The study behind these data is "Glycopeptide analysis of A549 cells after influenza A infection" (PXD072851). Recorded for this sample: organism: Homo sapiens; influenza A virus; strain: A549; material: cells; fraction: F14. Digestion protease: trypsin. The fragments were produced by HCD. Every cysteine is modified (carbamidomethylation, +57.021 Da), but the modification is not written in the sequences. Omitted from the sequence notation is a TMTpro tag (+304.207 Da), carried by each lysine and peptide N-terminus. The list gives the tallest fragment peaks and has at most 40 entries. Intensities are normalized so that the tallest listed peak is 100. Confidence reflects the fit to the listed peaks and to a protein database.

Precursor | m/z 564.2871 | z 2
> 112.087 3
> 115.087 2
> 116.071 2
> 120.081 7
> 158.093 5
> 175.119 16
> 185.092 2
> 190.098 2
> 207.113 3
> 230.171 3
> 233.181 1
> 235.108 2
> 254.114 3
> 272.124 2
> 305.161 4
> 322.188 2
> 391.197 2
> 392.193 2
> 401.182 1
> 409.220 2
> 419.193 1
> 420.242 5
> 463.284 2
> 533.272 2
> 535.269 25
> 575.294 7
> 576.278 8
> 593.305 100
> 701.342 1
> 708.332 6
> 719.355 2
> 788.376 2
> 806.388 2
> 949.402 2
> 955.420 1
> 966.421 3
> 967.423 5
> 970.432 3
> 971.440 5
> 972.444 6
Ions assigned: imm R-NH3 112.087, imm F 120.081, y1-NH3 158.093, y1 175.119, PS internal 185.092, SF-CO internal 207.113, SF internal 235.108, PSS-H2O internal 254.114, PSS internal 272.124, y2-NH3 305.161, y2 322.188, y3-NH3 392.193, y3 409.220, PSSF internal 419.193, b1 420.242, b2 535.269, y5-H2O 575.294, y5-NH3 576.278, y5 593.305, b4-H2O 701.342, y6 708.332, b4 719.355, b5-H2O 788.376, b5 806.388
Sequence: DDPSSFR [secure]
Mods: only the fixed ones
Cleavages seen: 5 of 6
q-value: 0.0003
Organism: Homo sapiens
Residues whose order the peaks leave open: P3-S4